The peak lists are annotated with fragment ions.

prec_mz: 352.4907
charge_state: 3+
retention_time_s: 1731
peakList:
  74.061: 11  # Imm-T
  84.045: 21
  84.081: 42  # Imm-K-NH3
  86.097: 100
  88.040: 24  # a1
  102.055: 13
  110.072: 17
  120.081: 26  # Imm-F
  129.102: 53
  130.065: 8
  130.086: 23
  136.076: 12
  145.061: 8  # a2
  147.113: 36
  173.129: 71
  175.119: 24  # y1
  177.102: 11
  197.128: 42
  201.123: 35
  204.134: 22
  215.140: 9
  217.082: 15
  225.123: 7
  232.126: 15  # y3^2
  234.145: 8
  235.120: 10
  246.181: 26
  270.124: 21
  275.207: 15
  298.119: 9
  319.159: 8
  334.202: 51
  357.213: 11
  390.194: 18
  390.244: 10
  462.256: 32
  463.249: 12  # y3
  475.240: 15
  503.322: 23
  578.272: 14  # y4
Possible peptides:
* DGTGFDC[Carbamidomethyl]KR (0.90)
Mods: carbamidomethylation on C7
Calculated mass: 1054.4502 Da
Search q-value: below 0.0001
Organism: Mus musculus
Order not fixed by the main ion series: D1-F5, C7-K8

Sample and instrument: Derived from Mus musculus. The sample: material: whole brain lysate immunoprecipitate; treatment: control IgG IP; extract: gel plug in-gel tryptic digest. Proteolysis: trypsin. Mass spectrometer used: Q Exactive Plus.